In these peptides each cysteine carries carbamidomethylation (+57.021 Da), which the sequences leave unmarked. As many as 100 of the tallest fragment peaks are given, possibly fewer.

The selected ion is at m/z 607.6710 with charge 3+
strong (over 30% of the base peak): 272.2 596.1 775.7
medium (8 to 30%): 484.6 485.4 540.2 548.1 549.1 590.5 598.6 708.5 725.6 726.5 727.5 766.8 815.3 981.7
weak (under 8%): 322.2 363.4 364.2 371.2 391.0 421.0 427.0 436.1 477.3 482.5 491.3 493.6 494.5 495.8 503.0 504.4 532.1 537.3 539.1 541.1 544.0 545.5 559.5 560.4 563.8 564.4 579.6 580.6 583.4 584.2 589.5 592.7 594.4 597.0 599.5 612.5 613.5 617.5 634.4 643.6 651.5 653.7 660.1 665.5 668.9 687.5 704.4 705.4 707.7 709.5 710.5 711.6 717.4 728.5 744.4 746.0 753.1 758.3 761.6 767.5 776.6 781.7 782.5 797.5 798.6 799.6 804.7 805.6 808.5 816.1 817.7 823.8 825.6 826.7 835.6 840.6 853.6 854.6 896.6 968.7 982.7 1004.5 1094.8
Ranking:
  QLEQLIQQLNQNVPR	0.99
Mods: none | Chemical formula: C78H133N25O25 | Intensity explained: 54% | Bond coverage: 8 of 14 | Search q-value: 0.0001 | Protein's organism: Bacillus subtilis
Marked peaks:
y2	272.2
y4	485.4
b9²⁺	548.1
y9²⁺	549.1
b10-H2O²⁺	596.1
b5	612.5
y5	613.5
b6-NH3	708.5
b6	725.6
b6 isotope	726.5
y6	727.5
y6 isotope	728.5
b13-H2O²⁺	766.8
b13²⁺	775.7
b14-H2O²⁺	815.3
y7	840.6
b7	853.6
b7 isotope	854.6
y8	968.7
b8	981.7
b8 isotope	982.7
b9	1094.8

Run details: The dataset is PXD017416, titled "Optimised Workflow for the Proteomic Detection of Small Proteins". organism=Bacillus subtilis subsp. subtilis str. 168. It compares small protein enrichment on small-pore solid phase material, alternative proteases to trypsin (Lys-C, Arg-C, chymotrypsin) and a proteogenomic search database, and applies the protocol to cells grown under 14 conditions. Digested with trypsin. Note that fragmentation was by CID. MS2 resolution: low (0.5 m/z tolerance).